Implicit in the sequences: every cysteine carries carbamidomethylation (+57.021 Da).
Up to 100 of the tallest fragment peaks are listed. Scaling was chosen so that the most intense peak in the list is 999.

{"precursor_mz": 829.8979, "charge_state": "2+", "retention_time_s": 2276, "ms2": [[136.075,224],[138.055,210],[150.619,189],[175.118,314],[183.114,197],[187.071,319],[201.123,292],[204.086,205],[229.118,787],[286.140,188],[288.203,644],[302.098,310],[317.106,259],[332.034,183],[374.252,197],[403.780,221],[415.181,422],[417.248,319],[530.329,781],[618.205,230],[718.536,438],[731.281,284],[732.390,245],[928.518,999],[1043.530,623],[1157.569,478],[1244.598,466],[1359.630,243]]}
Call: IDADSNDVPSDIEIR
Confidence in the match: 0.98
Mods: none; Molecular formula: C68H111N19O29; Error: +1.0 ppm; Cleavages seen: 11 of 14; Protein: Protein disulfide-isomerase 2 (pdi2, Q54EN4); Protein positions: 434-448; Species: Dictyostelium discoideum; Stretches of unproven order: I1-D2, V8-P9, S10-D11
Ion assignments:
175.118 → y1
288.203 → y2
417.248 → y3
530.329 → y4
732.390 → y6
928.518 → y8
1043.530 → y9
1157.569 → y10
1244.598 → y11
1359.630 → y12
229.118 → b2
415.181 → b4
731.281 → b7
201.123 → a2
187.071 → int. DA
302.098 → int. DAD
317.106 → int. DSN

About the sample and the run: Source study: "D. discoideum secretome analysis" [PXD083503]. The analysed material came from Dictyostelium discoideum. The sample: material: culture supernatant (secretome); treatment: starvation; time: 6 h; medium: phosphate buffer-sorbitol with 100 µM CaCl2. The peptides result from digestion with trypsin. Which instrument? Q Exactive.